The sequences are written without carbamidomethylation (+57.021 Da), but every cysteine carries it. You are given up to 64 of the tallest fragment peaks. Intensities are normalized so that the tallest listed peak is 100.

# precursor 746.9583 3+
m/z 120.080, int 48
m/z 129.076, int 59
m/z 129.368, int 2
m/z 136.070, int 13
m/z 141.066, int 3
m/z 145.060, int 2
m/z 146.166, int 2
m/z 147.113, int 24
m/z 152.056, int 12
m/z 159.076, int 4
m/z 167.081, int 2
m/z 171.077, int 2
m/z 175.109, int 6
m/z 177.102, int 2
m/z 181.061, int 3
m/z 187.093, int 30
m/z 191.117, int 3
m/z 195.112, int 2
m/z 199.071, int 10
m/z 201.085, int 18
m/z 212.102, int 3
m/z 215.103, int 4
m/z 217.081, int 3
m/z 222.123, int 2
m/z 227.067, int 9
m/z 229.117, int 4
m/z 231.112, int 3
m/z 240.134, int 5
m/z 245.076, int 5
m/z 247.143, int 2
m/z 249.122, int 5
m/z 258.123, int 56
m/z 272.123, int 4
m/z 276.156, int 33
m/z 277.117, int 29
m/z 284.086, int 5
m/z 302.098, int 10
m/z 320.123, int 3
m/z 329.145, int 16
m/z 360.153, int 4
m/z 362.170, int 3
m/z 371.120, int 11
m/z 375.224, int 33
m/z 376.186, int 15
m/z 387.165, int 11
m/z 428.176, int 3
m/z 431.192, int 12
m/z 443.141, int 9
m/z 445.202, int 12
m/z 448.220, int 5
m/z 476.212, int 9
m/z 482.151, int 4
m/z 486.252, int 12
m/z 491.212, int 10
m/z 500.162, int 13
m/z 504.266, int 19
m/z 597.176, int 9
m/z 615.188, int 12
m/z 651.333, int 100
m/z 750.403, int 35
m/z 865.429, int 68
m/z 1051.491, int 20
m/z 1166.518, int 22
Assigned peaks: 147.113: y(1), 276.156: y(2), 375.224: y(3), 504.266: y(4), 651.333: y(5), 750.403: y(6), 865.429: y(7), 1051.491: y(9), 1166.518: y(10), 329.145: b(4), 476.212: b(5), 486.252: y(4)-H2O, 448.220: a(5), 201.085: internal AE, 215.103: internal DV, 217.081: internal ED-CO, 227.067: internal ED-H2O, 229.117: internal EV, 245.076: internal ED, 247.143: internal VF, 249.122: internal FE-CO, 272.123: internal AEA, 277.117: internal FE, 284.086: internal EDG-H2O, 302.098: internal EDG, 320.123: internal FGD, 362.170: internal DVF, 376.186: internal VFE, 491.212: internal EDVF, 120.080: F immonium
Top candidate: GAEAFGDS[+79.9663]EEDGEDVFEVEK
Reliability: 0.99
Chemical formula: C91H132N21O43P
Monoisotopic mass: 2237.8525 Da
Mass error: +0.2 ppm
Explained intensity: 64%
Bond coverage: 11 of 19
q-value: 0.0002
Source protein: M-phase phosphoprotein 8 (MPHOSPH8, Q99549)
Residues: 44-63

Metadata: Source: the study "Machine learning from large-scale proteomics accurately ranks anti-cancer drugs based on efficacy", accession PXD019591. Biological source: Homo sapiens. Experimental condition: material: cancer cell line. The enzyme used for digestion was trypsin. The instrument in this experiment was Q Exactive Plus.